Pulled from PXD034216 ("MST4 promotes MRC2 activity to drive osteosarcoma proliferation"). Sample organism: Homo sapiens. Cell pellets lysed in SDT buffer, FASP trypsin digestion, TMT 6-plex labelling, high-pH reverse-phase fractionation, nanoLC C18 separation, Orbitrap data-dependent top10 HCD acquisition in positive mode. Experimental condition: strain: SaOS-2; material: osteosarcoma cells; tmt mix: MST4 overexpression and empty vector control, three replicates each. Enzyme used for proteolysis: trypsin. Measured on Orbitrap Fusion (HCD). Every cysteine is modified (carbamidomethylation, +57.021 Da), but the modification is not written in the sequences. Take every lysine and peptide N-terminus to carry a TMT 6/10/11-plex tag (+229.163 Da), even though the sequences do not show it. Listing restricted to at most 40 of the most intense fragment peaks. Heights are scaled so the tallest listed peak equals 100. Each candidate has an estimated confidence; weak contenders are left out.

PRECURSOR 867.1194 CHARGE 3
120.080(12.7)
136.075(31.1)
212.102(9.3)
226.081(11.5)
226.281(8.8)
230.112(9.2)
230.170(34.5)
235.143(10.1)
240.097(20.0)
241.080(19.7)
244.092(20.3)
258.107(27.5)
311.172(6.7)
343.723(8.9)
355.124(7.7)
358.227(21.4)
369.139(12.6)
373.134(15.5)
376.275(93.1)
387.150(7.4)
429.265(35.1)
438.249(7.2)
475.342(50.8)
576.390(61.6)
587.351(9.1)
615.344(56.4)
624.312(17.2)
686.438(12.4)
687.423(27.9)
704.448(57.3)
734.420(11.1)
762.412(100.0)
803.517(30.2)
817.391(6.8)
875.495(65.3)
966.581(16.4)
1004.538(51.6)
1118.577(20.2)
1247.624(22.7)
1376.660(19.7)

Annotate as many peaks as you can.
376.275: y(1), 475.342: y(2), 576.390: y(3), 704.448: y(4), 803.517: y(5), 966.581: y(6), 358.227: b(1), 429.265: b(2), 615.344: b(3), 762.412: b(4), 875.495: b(5), 1004.538: b(6), 1118.577: b(7), 1247.624: b(8), 1376.660: b(9), 686.438: y(4)-H2O, 687.423: y(4)-NH3, 343.723: y(4)-H2O++, 587.351: a(3), 734.420: a(4), 212.102: QT-H2O internal, 226.081: EN-H2O internal, 230.112: QT internal, 240.097: EQ-H2O internal, 244.092: EN internal, 258.107: EQ internal, 355.124: ENE-H2O internal, 369.139: EEQ-H2O internal, 373.134: ENE internal, 387.150: EEQ internal, 120.080: Imm-F, 136.075: Imm-Y, 230.170: whole tag

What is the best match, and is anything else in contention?
#1 QAWFIENEEQEYVQTVK, probability 99%

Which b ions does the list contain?
b1, b2, b3, b4, b5, b6, b7, b8 and b9.

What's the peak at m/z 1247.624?
m/z 1247.624 is due to b(8), that is, the first 8 residues (QAWFIENE), charge 1+.